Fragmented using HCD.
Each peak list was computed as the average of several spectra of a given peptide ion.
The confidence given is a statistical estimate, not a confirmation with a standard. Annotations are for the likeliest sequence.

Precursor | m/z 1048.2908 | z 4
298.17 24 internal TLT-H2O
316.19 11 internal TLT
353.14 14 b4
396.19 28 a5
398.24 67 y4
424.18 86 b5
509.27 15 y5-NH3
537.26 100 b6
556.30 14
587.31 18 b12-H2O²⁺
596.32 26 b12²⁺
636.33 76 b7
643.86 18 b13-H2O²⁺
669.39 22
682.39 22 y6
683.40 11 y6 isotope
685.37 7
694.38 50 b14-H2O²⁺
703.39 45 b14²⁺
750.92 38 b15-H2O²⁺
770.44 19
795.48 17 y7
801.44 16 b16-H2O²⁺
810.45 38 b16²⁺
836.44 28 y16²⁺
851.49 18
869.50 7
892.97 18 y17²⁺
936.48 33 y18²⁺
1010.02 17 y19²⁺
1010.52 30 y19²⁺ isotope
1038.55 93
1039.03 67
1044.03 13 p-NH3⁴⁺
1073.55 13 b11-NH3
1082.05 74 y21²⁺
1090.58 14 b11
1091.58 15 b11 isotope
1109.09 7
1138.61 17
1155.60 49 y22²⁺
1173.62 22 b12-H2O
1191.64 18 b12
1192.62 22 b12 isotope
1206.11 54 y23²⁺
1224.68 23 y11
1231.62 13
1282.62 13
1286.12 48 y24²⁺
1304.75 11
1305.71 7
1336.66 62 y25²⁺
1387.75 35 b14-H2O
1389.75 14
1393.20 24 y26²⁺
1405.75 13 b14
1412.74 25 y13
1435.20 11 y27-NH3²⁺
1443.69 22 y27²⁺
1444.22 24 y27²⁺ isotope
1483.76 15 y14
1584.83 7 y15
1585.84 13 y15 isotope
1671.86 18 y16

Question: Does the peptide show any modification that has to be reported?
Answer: Reportable modification: yes; cyclisation to pyroglutamate on E1 and carbamidomethylation on C17.

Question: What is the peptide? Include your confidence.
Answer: E[Glu->pyro-Glu]SGPALVKPTQTLTLTC[Carbamidomethyl]TFSGFSLSTAGMSVGWIRQPPGK
Assignment confidence: 0.99

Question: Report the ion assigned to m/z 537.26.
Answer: At m/z 537.26: b6, corresponding to the first 6 residues (ESGPAL), charge 1+.

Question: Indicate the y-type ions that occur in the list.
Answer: y4, y6, y7, y11, y13, y14, y15, y16, y17, y18, y19, y21, y22, y23, y24, y25, y26 and y27.

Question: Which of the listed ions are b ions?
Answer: b4, b5, b6, b7, b11, b12, b14 and b16.

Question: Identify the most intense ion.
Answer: At m/z 537.26 the ion is b6, which denotes the first 6 residues (ESGPAL), charge 1+.